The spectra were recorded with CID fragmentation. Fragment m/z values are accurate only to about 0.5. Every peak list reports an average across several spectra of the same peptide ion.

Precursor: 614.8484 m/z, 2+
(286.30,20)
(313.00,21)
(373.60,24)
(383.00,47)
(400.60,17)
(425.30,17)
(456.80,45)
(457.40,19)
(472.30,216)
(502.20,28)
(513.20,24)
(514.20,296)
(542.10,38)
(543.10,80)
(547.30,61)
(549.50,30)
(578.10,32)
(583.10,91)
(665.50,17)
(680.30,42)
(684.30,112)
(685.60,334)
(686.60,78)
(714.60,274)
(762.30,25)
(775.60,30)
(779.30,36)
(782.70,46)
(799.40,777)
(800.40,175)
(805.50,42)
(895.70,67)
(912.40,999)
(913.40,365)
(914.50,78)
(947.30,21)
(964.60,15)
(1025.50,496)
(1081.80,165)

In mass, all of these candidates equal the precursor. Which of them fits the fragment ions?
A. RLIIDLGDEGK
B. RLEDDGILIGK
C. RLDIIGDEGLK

Choose B, RLEDDGILIGK. Matched fragment ions of the b and y series: 4 for A, 10 for B and 3 for C.

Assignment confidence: 98%
Peaks accounted for: 513.20: b9(2+), 514.20: b4, 799.40: b7, 800.40: b7+i, 912.40: b8, 913.40: b8+i, 1025.50: b9